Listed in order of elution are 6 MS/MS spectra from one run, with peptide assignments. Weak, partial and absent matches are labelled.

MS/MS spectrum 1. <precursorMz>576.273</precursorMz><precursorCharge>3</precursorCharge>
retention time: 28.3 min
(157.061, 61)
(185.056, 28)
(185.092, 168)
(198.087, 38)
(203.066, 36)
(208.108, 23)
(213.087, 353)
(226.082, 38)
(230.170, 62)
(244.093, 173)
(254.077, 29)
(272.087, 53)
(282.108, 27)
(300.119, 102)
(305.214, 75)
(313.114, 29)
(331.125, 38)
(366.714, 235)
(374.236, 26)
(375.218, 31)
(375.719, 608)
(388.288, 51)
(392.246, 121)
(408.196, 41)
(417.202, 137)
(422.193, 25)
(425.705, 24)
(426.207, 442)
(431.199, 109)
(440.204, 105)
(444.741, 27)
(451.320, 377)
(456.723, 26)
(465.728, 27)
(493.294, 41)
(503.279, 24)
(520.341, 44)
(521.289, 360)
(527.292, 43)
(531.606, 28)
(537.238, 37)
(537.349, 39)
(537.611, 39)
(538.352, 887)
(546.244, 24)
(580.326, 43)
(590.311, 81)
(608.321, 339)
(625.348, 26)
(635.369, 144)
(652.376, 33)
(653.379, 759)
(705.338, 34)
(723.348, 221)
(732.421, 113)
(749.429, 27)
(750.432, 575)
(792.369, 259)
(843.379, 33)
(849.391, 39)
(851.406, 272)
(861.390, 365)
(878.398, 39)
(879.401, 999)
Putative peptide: [+304.2071]-SESDS[+79.9663]SPDSK[+304.2071] (0.75); alternatively [+304.2071]-SESDSS[+79.9663]PDSK[+304.2071] (0.25)
Taxon: Homo sapiens
Observed mass: 1725.797 Da
Annotation for the first candidate: int(SD-H2O) = 185.056, int(SP) = 185.092, int(SD) = 203.066, int(PD) = 213.087, int(SPD-H2O) = 282.108, int(SPD) = 300.119, whole tag = 305.214, y4-H2O++ = 366.714, y4++ = 375.719, b1 = 392.246, y1 = 451.320, a2 = 493.294, b2-H2O = 503.279, y2-H2O = 520.341, b2 = 521.289, y2 = 538.352, a3 = 580.326, b3-H2O = 590.311, b3 = 608.321, y3-H2O = 635.369, y3 = 653.379, b4-H2O = 705.338, b4 = 723.348, y4-H2O = 732.421, y4 = 750.432, b5-H3PO4 = 792.369, b6-H3PO4 = 879.401

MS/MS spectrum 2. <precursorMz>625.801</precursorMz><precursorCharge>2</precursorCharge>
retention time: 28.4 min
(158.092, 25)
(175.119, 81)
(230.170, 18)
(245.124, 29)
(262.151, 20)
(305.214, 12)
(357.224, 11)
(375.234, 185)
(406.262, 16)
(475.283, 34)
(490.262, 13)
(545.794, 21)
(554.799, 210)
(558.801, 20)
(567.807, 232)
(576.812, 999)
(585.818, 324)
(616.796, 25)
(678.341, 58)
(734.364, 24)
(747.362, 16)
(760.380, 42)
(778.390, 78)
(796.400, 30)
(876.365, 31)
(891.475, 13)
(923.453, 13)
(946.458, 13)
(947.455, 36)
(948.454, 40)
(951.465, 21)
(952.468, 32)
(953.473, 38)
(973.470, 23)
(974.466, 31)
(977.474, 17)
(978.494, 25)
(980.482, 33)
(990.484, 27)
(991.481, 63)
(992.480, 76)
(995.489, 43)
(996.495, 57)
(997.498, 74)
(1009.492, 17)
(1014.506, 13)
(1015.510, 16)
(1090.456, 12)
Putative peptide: [+304.2071]-TS[+79.9663]TSDLSR (0.95)
Modifications: a TMTpro tag on the N-terminus and phosphorylation on S2
Formula: C41[13C]7H85N12[15N]2O22P
Explained intensity: 50%
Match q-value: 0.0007
Taxon: Homo sapiens
Observed mass: 1249.587 Da
Stretches of unproven order: T3-S4
Annotation: y1-NH3 = 158.092, y1 = 175.119, y2-NH3 = 245.124, y2 = 262.151, whole tag = 305.214, y3-H2O = 357.224, y3 = 375.234, b1 = 406.262, b2-H3PO4 = 475.283, y4 = 490.262, precursor-H3PO4++ = 576.812, precursor-H2O++ = 616.796, y6 = 678.341, y7-H3PO4 = 747.362, b5-H3PO4 = 778.390, b5 = 876.365, b6-H3PO4 = 891.475

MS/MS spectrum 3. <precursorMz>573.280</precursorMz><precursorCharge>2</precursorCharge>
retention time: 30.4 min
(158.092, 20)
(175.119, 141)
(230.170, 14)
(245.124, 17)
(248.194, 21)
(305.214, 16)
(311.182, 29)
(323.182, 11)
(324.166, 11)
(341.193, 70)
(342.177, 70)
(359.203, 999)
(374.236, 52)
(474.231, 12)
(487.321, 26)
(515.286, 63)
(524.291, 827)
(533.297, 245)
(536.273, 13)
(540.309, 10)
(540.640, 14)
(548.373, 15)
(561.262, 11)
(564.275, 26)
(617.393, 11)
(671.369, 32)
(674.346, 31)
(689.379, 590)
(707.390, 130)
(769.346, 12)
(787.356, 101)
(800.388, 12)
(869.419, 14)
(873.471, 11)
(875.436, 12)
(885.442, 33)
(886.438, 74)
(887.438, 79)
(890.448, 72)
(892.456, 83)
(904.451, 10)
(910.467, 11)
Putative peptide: [+304.2071]-S[+79.9663]LSDPSR (0.99)
Modifications: a TMTpro tag on the N-terminus and phosphorylation on S1
Formula: C38[13C]7H78N11[15N]2O19P
Explained intensity: 73%
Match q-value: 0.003
Taxon: Homo sapiens
Observed mass: 1144.545 Da
Stretches of unproven order: P5-S6
Annotation: y1-NH3 = 158.092, y1 = 175.119, y2-NH3 = 245.124, whole tag = 305.214, y3-H2O = 341.193, y3-NH3 = 342.177, y3 = 359.203, y4 = 474.231, b2-H3PO4 = 487.321, precursor-H3PO4++ = 524.291, y5 = 561.262, precursor-H2O++ = 564.275, y6 = 674.346, b4-H3PO4 = 689.379, b4-H2O = 769.346, b4 = 787.356

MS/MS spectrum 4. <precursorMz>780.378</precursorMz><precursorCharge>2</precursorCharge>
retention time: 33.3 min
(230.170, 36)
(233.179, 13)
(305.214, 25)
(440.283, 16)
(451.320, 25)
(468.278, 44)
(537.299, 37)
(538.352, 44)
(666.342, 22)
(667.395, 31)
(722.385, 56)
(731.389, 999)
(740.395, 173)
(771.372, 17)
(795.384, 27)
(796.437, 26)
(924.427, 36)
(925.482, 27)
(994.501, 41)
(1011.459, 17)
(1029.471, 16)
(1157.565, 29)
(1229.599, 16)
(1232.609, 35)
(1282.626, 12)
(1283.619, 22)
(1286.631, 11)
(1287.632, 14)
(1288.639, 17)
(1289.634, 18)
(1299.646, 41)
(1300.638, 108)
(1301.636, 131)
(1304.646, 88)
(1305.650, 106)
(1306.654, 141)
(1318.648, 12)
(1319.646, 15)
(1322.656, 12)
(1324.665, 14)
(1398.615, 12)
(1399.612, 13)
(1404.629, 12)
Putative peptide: [+304.2071]-YS[+79.9663]EEESK[+304.2071] (0.99)
Modifications: a TMTpro tag on the N-terminus, phosphorylation on S2 and a TMTpro tag on K7
Formula: C52[13C]14H105N10[15N]4O26P
Explained intensity: 55%
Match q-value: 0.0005
Taxon: Homo sapiens
Observed mass: 1558.741 Da
Stretches of unproven order: none
Annotation: whole tag = 305.214, a1 = 440.283, y1 = 451.320, b1 = 468.278, b2-H3PO4 = 537.299, y2 = 538.352, b3-H3PO4 = 666.342, y3 = 667.395, precursor-H3PO4++ = 731.389, precursor-H2O++ = 771.372, b4-H3PO4 = 795.384, y4 = 796.437, b5-H3PO4 = 924.427, y5 = 925.482, y6-H3PO4 = 994.501, b6-H3PO4 = 1011.459

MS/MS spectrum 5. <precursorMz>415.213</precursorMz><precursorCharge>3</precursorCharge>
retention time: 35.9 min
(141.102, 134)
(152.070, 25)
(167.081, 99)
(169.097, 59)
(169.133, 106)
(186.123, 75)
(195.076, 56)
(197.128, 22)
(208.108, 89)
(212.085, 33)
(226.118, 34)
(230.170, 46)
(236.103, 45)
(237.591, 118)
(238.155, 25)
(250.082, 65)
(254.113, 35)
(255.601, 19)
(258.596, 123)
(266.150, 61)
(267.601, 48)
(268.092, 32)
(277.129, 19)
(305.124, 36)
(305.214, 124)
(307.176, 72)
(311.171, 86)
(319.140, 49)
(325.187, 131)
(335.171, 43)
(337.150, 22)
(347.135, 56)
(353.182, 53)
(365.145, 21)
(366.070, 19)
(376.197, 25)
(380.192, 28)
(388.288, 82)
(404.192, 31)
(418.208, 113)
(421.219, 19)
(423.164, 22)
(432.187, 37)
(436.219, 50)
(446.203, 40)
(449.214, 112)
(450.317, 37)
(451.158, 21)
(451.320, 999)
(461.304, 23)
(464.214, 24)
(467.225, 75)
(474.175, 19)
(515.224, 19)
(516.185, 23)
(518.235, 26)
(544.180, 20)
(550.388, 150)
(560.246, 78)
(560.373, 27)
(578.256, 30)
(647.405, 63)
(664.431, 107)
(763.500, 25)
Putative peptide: [+42.0106]-SSS[+79.9663]PVNVK[+304.2071] (0.60); alternatively [+42.0106]-SS[+79.9663]SPVNVK[+304.2071] (0.20); alternatively [+42.0106]-S[+79.9663]SSPVNVK[+304.2071] (0.15)
Taxon: Homo sapiens
Observed mass: 1242.617 Da
Annotation for the first candidate: whole tag = 305.214, int(PVN) = 311.171, b3-H2O = 366.070, int(SS[+79.9663]PV) = 451.158, y1 = 451.320, y2 = 550.388, y3-NH3 = 647.405, y3 = 664.431, y4 = 763.500

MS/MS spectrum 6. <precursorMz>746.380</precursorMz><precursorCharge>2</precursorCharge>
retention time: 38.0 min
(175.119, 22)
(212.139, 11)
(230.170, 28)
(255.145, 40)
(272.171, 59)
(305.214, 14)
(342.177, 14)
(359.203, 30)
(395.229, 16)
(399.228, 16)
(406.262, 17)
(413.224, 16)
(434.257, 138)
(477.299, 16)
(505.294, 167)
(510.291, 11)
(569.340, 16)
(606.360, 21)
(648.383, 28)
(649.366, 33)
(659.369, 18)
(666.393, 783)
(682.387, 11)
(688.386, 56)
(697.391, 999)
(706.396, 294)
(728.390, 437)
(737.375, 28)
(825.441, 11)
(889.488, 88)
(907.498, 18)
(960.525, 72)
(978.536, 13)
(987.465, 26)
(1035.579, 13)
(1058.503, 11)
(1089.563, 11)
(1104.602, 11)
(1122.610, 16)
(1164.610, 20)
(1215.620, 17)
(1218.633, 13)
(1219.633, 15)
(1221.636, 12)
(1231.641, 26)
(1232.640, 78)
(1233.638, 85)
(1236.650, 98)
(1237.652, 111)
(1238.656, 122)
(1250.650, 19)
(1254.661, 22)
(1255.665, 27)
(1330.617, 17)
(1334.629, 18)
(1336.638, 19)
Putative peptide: [+304.2071]-EAPGS[+79.9663]PPLSPR (0.99)
Modifications: a TMTpro tag on the N-terminus and phosphorylation on S5
Formula: C56[13C]7H104N15[15N]2O22P
Explained intensity: 72%
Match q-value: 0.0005
Taxon: Homo sapiens
Observed mass: 1490.745 Da
Stretches of unproven order: P3-G4, P7-L8
Annotation: y1 = 175.119, y2-NH3 = 255.145, y2 = 272.171, whole tag = 305.214, y3-NH3 = 342.177, y3 = 359.203, int(PPLS) = 395.229, a1 = 406.262, b1 = 434.257, a2 = 477.299, b2 = 505.294, y5 = 569.340, y6-H2O = 648.383, y6-NH3 = 649.366, b4 = 659.369, y6 = 666.393, precursor-H3PO4++ = 697.391, b5-H3PO4 = 728.390, precursor-H2O++ = 737.375, b6-H3PO4 = 825.441, y9-H3PO4 = 889.488, y10-H3PO4 = 960.525, y9 = 987.465, b8-H3PO4 = 1035.579, y10 = 1058.503, b9-H3PO4 = 1122.610

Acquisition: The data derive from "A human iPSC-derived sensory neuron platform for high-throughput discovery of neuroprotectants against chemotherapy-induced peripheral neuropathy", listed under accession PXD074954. organism=Homo sapiens. SDS lysis, reduction/alkylation, methanol/chloroform precipitation, Lys-C/trypsin digestion, Fe-NTA phosphopeptide enrichment, TMTpro 18plex labelling, high-pH reversed-phase fractionation into 24 fractions, LC-MS/MS on Orbitrap Ascend. The sample: run type: fraction series; extract: Fe-NTA phosphopeptide enrichment; fraction: 19. The proteins had been digested by trypsin. Note that the data were acquired on Orbitrap Ascend with HCD fragmentation.